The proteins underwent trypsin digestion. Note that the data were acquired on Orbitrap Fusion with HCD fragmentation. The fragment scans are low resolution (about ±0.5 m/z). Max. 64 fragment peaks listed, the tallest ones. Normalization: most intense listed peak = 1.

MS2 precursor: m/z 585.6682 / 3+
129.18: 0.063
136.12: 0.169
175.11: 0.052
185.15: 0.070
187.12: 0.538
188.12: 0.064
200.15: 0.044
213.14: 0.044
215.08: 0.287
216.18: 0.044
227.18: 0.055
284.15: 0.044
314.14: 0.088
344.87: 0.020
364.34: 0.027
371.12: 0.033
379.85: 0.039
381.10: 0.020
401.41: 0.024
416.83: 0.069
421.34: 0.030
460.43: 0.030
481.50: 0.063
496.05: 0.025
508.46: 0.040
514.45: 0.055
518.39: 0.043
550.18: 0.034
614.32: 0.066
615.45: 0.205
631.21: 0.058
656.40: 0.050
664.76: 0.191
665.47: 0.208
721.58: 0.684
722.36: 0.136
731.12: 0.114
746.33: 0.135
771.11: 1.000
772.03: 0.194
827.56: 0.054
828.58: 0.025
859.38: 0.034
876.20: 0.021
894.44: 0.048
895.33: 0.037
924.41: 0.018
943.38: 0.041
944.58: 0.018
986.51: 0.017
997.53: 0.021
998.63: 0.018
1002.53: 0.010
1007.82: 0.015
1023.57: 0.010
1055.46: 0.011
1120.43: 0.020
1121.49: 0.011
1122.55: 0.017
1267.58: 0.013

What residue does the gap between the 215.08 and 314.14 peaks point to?
The distance between the peaks is 99.06, which fits the residue mass of valine (V), 99.07.

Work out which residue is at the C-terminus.
Arginine (R)

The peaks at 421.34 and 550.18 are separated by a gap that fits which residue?
It works out to 128.84, which fits glutamate (E) (residue mass 129.04).

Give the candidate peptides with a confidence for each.
  TLVLVSRLDHAEVFR	0.99

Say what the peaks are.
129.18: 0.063 [n/a]
136.12: 0.169 [n/a]
175.11: 0.052 [y1]
185.15: 0.070 [n/a]
187.12: 0.538 [a2]
188.12: 0.064 [n/a]
200.15: 0.044 [n/a]
213.14: 0.044 [n/a]
215.08: 0.287 [b2]
216.18: 0.044 [n/a]
227.18: 0.055 [n/a]
284.15: 0.044 [n/a]
314.14: 0.088 [b3]
344.87: 0.020 [n/a]
364.34: 0.027 [n/a]
371.12: 0.033 [n/a]
379.85: 0.039 [y6 2+]
381.10: 0.020 [n/a]
401.41: 0.024 [n/a]
416.83: 0.069 [n/a]
421.34: 0.030 [y3]
460.43: 0.030 [n/a]
481.50: 0.063 [n/a]
496.05: 0.025 [n/a]
508.46: 0.040 [n/a]
514.45: 0.055 [y13 3+]
518.39: 0.043 [n/a]
550.18: 0.034 [y4]
614.32: 0.066 [n/a]
615.45: 0.205 [y10 2+]
631.21: 0.058 [n/a]
656.40: 0.050 [n/a]
664.76: 0.191 [y11 2+]
665.47: 0.208 [n/a]
721.58: 0.684 [y12 2+]
722.36: 0.136 [n/a]
731.12: 0.114 [n/a]
746.33: 0.135 [n/a]
771.11: 1.000 [y13 2+]
772.03: 0.194 [n/a]
827.56: 0.054 [y14 2+]
828.58: 0.025 [n/a]
859.38: 0.034 [n/a]
876.20: 0.021 [n/a]
894.44: 0.048 [n/a]
895.33: 0.037 [n/a]
924.41: 0.018 [n/a]
943.38: 0.041 [n/a]
944.58: 0.018 [n/a]
986.51: 0.017 [y8]
997.53: 0.021 [b9]
998.63: 0.018 [n/a]
1002.53: 0.010 [n/a]
1007.82: 0.015 [n/a]
1023.57: 0.010 [n/a]
1055.46: 0.011 [n/a]
1120.43: 0.020 [n/a]
1121.49: 0.011 [n/a]
1122.55: 0.017 [n/a]
1267.58: 0.013 [n/a]

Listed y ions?
y1, y3, y4, y6, y8, y10, y11, y12, y13 and y14.